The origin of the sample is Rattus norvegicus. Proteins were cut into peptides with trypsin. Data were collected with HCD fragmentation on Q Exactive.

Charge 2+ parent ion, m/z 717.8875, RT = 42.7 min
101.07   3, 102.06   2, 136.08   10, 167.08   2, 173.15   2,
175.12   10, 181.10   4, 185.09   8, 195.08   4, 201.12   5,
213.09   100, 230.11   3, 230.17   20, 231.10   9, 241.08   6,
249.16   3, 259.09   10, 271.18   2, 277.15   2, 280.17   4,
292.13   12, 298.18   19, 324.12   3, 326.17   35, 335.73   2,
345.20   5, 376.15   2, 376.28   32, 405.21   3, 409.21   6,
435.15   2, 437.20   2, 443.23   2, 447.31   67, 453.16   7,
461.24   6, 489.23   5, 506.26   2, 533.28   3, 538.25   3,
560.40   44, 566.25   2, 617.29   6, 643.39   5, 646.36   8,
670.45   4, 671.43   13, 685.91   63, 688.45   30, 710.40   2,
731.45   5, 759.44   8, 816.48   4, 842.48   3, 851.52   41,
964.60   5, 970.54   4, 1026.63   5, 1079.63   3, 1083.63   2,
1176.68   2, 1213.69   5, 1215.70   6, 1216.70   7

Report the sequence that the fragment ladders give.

The precursor ion (m/z 717.8875, charge 2+) has a neutral mass of 1433.760 Da.

y series, read from the C-terminus, starting from water plus a proton (19.018):
y1 376.28: +357.26 = K(+229.16)
y2 447.31: +71.03 = A
y3 560.40: +113.09 = L/I
y4 688.45: +128.05 = Q
y5 851.52: +163.07 = Y
y6 964.60: +113.08 = L/I
y7 1079.63: +115.03 = D
y8 1176.68: +97.05 = P
Difference between MH+ and the last y ion: 258.09 = a mass that would fit E + E

Sequence with mass gaps: (258.09 Da)PDLYQLAK(tmt). L = Leu or Ile.

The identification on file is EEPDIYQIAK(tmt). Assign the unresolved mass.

EE weighs 258.085, for the gap of 258.09.
Its calculated mass is 1433.761 Da, and the precursor gives 1433.760.

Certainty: confident
Marked peaks:
213.09 → PD internal
447.31 → y2
560.40 → y3
851.52 → y5
326.17 → PDI internal
376.28 → y1
688.45 → y4
230.17 → cleaved tag
671.43 → y4-NH3
292.13 → YQ internal
136.08 → Imm-Y
259.09 → b2
231.10 → a2
185.09 → PD-CO internal
453.16 → b4-H2O
241.08 → b2-H2O
617.29 → PDIYQ internal
964.60 → y6
489.23 → PDIY internal
670.45 → y4-H2O
1079.63 → y7
405.21 → IYQ internal
101.07 → Imm-Q
249.16 → IY-CO internal
277.15 → IY internal
1176.68 → y8
102.06 → a1
566.25 → b5-H2O